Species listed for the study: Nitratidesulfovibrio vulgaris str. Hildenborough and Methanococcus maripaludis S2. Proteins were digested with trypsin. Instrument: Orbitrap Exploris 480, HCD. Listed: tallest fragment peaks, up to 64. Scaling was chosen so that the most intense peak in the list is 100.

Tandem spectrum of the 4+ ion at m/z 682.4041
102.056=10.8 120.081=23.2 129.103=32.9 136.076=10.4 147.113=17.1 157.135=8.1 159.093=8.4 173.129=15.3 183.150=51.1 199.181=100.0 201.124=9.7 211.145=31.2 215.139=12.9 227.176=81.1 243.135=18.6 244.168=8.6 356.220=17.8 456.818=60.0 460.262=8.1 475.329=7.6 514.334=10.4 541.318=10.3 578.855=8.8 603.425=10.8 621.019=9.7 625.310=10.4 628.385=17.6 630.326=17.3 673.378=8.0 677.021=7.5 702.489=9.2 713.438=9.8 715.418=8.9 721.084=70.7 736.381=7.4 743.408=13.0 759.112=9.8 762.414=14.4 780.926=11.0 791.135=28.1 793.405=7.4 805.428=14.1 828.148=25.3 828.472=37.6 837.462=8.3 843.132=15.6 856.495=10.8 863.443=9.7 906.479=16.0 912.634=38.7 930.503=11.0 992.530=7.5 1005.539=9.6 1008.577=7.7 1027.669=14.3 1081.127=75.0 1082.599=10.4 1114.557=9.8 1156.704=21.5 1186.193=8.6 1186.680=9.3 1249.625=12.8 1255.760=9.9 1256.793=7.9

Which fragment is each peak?
147.113 y1 +K | 475.329 y4 +LSK | 603.425 y5 +K | 702.489 y6 +V | 912.634 y8 +PL | 456.818 y8^2+ | 1027.669 y9 +D | 514.334 y9^2+ | 1156.704 y10 +E | 578.855 y10^2+ | 1255.760 y11 +V | 628.385 y11^2+ | 713.438 y13^2+ +GI | 1081.127 y19^2+ | 721.084 y19^3+ | 1186.193 y21^2+ +PL | 791.135 y21^3+ | 227.176 b2 +IL | 356.220 b3 +E | 129.103 y1-18 | 1008.577 b9-17 | 199.181 a2 | 173.129 internal-LS-28 | 183.150 internal-PL-28 | 201.124 internal-LS | 211.145 internal-PL | 215.139 internal-LE-28 | 243.135 internal-LE | 102.056 Imm-E | 120.081 Imm-F

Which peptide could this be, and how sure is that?
ILEPLPSFKFEGIVEDPLVKLSKK
Estimated confidence: 99%

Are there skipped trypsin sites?
Missed cleavages: 3; C-terminal to K9, K20 and K23.

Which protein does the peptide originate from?
Tungsten-containing formylmethanofuran dehydrogenase 2 subunit C (fwdC, P0CW43, Methanococcus maripaludis), residues 212 to 235.

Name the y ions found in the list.
y1, y4, y5, y6, y8, y9, y10, y11, y13, y19 and y21.

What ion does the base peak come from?
The peak at m/z 199.181 is assigned to a2, which represents the first 2 residues (IL), charge 1+, minus CO.